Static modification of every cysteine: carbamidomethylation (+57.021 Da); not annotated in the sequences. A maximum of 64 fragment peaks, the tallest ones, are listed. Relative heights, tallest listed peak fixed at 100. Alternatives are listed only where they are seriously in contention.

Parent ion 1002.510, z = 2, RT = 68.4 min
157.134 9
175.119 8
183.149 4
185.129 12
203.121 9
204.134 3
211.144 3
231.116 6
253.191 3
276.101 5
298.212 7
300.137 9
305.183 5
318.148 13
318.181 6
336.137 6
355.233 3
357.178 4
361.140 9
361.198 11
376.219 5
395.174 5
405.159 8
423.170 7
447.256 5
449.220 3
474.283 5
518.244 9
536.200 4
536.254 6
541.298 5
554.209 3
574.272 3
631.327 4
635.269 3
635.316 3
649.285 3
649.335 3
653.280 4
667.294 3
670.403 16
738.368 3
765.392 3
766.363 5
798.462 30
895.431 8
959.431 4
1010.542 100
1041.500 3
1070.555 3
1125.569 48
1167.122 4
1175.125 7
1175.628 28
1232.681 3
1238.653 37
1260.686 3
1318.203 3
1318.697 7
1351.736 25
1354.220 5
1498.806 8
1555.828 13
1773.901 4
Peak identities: 175.12 y1 | 203.12 a2 | 231.12 b2 | 276.10 SMG internal | 300.14 b3-H2O | 318.15 b3 | 318.18 GFL internal | 336.14 MGF internal | 361.20 y2 | 423.17 SMGF internal | 449.22 MGFL internal | 474.28 y3 | 635.27 b6-H2O | 653.28 b6 | 670.40 y5 | 738.37 a7 | 766.36 b7 | 798.46 y6 | 1010.54 y8 | 1125.57 y9 | 1238.65 y10 | 1351.74 y11 | 1498.81 y12 | 1555.83 y13 | 1773.90 y15
Suggested sequence: MVSMGFLIDPDQPVIWR [high, 99%]
Mods: none | Formula: C92H142N22O24S2 | Monoisotopic mass: 2003.0009 Da | Intensity explained: 65% | Bond coverage: 13 of 16 | Measured neutral mass: 2003.005 Da | Order taken from the database: M1-V2, P10-D11, P13-V14
Probably co-isolated: ALLADGLPIFSLAQSRPSLDDVYLAATGK, 3+, precursor 1001.55. Ions: 185.13 b2 | 204.13 y2 | 298.21 b3 | 305.18 y3 | 376.22 y4 | 447.26 y5 | 541.30 b6

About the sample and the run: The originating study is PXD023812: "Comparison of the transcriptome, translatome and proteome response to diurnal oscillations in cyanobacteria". The sample was taken from Synechocystis sp. PCC 6803 substr. GT-I. Recorded for this sample: strain: PCC 6803 substrain GT-I; material: cells; medium: BG-11; setting: turbidostat photobioreactor, artificial day-night light regime, 7% CO2. Enzyme used for proteolysis: trypsin. The instrument was Q Exactive HF, and the fragmentation method was HCD.